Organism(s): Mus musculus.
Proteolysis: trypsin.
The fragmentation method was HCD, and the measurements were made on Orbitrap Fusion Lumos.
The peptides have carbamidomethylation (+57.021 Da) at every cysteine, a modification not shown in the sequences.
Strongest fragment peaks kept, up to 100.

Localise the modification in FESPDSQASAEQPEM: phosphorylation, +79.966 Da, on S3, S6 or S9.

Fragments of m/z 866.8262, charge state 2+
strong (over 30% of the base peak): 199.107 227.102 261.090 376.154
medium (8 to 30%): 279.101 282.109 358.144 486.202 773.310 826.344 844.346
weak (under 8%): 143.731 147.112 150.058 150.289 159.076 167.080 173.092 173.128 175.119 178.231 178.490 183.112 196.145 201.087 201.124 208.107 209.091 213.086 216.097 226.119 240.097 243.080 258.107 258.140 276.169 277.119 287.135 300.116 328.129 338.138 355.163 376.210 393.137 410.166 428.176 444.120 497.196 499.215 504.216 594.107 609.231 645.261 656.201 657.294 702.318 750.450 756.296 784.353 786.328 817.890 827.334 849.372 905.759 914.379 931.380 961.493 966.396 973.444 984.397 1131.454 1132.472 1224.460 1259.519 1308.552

S3 fits b3 at 444.120 and b5 at 656.201; the alternative, S6, fails to. The site that agrees with b3 at 444.120 and b5 at 656.201 is S3 and not S9. The modified residue is S3: FES[+79.9663]PDSQASAEQPEM.

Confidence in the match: 90%
Could also be: FESPDS[+79.9663]QASAEQPEM (confidence 5%)
Peak assignments, taking the likeliest candidate:
150.058	y1
261.090	y2-H2O
277.119	b2
279.101	y2
287.135	internal SQA
355.163	internal EQP
358.144	y3-H2O
376.154	y3
428.176	internal PDSQ
444.120	b3
486.202	y4-H2O
499.215	internal PDSQA
504.216	y4
645.261	b6-H3PO4
656.201	b5
773.310	b7-H3PO4
844.346	b8-H3PO4
931.380	b9-H3PO4
1131.454	b11-H3PO4
1259.519	b12-H3PO4